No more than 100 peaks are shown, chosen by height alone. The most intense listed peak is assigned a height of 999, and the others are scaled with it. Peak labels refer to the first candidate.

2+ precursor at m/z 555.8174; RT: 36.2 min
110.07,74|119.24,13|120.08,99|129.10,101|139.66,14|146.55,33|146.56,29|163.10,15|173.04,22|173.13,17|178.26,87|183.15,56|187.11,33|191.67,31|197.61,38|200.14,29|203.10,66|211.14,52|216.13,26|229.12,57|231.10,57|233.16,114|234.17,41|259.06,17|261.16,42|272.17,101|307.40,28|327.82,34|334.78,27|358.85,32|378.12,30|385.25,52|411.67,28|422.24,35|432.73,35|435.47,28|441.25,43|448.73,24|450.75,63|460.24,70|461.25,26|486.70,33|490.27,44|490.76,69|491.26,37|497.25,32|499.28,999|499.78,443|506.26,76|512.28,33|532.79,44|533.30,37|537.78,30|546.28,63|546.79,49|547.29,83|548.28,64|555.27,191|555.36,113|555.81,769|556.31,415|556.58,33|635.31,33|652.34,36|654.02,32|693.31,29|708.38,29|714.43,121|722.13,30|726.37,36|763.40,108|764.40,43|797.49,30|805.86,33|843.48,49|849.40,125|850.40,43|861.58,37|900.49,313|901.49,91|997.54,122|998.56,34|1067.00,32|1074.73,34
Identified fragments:
m/z 499.28: y9(2+)
m/z 499.78: y9(2+) 13C
m/z 900.49: y8
m/z 997.54: y9
m/z 714.43: y6
m/z 272.17: y2
m/z 901.49: y8 13C
m/z 547.29: precursor-NH3(2+)
m/z 460.24: b9-NH3(2+)
m/z 490.76: y9-NH3(2+)
m/z 450.75: y8(2+)
m/z 183.15: a2
m/z 211.14: b2
m/z 385.25: y3
m/z 843.48: y7
m/z 490.27: y9-H2O(2+)
m/z 726.37: b7
m/z 422.24: y7(2+)
m/z 708.38: b7-H2O
Putative IDs:
- LPGESNKIPR 99%
Mods: none; Elemental formula: C48H83N15O15; Mass error: +0.8 ppm; Intensity explained: 41%; Bond coverage: 6 of 9; Source protein: Serglycin (SRGN, P10124); Species: Homo sapiens; Precursor neutral mass: 1109.620 Da

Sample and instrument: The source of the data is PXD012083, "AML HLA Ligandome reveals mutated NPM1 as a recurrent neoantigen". Sample: Homo sapiens. Sample details: clinical group: acute myeloid leukemia; extract: HLA-bound peptides (immunoprecipitation). Peptides analyzed as is, no protease digest. MS/MS fragmentation: HCD.